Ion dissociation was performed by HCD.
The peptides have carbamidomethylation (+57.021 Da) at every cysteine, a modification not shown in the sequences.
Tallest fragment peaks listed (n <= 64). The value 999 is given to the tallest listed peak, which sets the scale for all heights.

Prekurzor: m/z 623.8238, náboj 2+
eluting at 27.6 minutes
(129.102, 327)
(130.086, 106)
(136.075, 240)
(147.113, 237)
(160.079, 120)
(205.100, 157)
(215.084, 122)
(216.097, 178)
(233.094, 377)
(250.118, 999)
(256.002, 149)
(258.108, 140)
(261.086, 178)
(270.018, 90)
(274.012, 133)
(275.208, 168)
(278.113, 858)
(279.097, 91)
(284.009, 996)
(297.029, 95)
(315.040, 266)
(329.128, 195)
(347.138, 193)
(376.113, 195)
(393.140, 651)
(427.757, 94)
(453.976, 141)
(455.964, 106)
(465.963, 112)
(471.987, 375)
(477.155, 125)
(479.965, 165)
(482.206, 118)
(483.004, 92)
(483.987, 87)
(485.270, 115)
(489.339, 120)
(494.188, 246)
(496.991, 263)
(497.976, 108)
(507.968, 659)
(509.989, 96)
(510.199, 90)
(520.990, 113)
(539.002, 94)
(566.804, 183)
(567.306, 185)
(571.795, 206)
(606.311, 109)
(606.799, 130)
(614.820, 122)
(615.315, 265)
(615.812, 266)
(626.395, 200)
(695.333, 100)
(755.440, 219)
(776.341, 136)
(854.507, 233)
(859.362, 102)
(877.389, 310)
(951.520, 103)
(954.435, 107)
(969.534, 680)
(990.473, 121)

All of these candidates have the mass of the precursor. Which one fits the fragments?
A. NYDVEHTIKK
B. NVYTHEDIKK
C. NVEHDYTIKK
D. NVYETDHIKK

Choice A (NYDVEHTIKK). The matched b and y ions number 13 for A, 4 for B, 5 for C and 4 for D.

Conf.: 99%
Peak labels: y1-H2O 129.102 | y1-NH3 130.086 | Imm-Y 136.075 | y1 147.113 | a2 250.118 | b2-NH3 261.086 | y2 275.208 | b2 278.113 | internal-YD 279.097 | b3-NH3 376.113 | b3 393.140 | y7++ 427.757 | y8++ 485.270 | y4 489.339 | y9++ 566.804 | y9++ 13C 567.306 | p-H2O++ 614.820 | p-NH3++ 615.315 | p-NH3++ 13C 615.812 | y5 626.395 | y6 755.440 | y7 854.507 | b7 859.362 | y8-H2O 951.520 | b8-H2O 954.435 | y8 969.534